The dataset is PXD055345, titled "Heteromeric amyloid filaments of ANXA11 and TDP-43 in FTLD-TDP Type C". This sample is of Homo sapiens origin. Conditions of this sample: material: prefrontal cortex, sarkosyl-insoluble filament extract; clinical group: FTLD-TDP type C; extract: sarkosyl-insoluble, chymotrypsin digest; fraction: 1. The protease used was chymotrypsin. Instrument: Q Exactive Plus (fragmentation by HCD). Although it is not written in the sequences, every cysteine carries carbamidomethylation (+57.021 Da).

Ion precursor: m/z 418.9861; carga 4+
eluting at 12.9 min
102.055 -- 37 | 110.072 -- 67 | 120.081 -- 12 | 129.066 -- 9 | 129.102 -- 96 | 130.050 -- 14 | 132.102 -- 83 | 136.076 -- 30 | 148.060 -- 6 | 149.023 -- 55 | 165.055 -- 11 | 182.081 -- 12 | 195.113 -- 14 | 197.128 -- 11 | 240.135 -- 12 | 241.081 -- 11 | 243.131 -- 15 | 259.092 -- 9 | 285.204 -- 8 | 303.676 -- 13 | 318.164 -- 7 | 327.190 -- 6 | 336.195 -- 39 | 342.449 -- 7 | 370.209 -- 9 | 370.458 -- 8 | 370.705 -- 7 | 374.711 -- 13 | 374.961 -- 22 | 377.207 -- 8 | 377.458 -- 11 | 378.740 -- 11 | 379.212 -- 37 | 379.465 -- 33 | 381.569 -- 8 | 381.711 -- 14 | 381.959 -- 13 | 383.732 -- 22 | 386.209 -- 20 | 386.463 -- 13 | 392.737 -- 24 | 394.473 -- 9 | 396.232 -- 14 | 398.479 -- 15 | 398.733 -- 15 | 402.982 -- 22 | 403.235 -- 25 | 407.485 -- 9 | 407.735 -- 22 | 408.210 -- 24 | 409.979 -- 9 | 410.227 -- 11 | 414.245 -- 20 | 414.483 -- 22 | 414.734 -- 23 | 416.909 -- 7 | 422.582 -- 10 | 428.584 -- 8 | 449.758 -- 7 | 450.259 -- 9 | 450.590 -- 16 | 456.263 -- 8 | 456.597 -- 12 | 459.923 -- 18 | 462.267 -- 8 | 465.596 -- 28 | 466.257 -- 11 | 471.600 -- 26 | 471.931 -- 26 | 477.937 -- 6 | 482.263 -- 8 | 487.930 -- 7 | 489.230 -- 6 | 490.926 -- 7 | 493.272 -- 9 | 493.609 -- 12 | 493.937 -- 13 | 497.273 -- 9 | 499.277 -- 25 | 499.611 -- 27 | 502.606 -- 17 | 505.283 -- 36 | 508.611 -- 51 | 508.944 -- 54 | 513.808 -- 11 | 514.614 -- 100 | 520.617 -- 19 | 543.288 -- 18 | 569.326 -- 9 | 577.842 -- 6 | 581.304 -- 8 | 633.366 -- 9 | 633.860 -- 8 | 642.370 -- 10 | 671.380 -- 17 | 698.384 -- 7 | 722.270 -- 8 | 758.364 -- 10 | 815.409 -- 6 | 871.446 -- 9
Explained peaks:
102.06	Imm-E
132.10	y1
243.13	y2-H2O
285.20	b2
327.19	b5-H2O++
336.20	b5++
379.21	y6-H2O++
383.73	b6-H2O++
392.74	b6++
396.23	b3-H2O
414.25	b3
414.48	prec-H2O++++
414.73	prec-NH3++++
428.58	b10+++
449.76	b7++
471.60	b11+++
471.93	b11+++ isotope
513.81	b8++
514.61	b12+++
543.29	b4
633.37	b10-H2O++
633.86	b10-NH3++
642.37	b10++
671.38	b5
698.38	b11-NH3++
871.45	y7-H2O
Best hit: RKEEKLNKKEEEL
Confidence: almost certain, 99%
PTMs: none; Chemical formula: C71H125N21O25; Calculated mass: 1671.9155 Da; Matched intensity: 33%; Cleavages seen: 10 of 12; Protein match: Gap junction alpha-1 protein (GJA1, P17302); Protein positions: 101-113; Precursor neutral mass: 1671.915 Da; Order not shown by the fragments: R1-K2, K9-E10